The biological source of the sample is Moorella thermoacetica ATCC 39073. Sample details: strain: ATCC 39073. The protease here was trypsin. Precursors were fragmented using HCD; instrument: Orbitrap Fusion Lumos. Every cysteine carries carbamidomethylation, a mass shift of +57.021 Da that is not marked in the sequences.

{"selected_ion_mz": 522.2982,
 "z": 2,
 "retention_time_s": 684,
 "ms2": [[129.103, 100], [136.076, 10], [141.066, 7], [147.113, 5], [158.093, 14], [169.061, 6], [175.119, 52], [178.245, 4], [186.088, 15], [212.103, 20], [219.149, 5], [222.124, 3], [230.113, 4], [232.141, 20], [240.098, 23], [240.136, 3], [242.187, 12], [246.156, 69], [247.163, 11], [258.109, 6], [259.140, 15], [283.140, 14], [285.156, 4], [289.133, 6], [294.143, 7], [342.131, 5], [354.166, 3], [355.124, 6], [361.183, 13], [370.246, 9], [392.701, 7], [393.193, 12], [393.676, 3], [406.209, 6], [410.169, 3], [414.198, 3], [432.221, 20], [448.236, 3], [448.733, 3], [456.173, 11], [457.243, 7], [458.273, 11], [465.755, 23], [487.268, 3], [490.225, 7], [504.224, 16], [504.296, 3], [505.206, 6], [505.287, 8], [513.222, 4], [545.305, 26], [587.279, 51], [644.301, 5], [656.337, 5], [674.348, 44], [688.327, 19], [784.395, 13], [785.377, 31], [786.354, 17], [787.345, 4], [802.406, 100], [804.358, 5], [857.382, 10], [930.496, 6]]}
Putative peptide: IKQEIAEGR
Probability correct: 0.99
Calculated monoisotopic mass: 1042.5771 Da | Error: +4.5 ppm | Cleavages seen: 8 of 8 | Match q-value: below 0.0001 | Organism: Moorella thermoacetica | Measured neutral mass: 1042.582 Da | Order not shown by the fragments: none
Ions assigned:
158.093: y1-NH3
175.119: y1
230.113: internal-QE-CO
232.141: y2
240.098: internal-QE-H2O
242.187: b2
258.109: internal-QE
361.183: y3
370.246: b3
392.701: y7-H2O++
393.193: y7-NH3++
432.221: y4
457.243: y8-NH3++
465.755: y8++
545.305: y5
656.337: y6-H2O
674.348: y6
784.395: y7-H2O
785.377: y7-NH3
802.406: y7
930.496: y8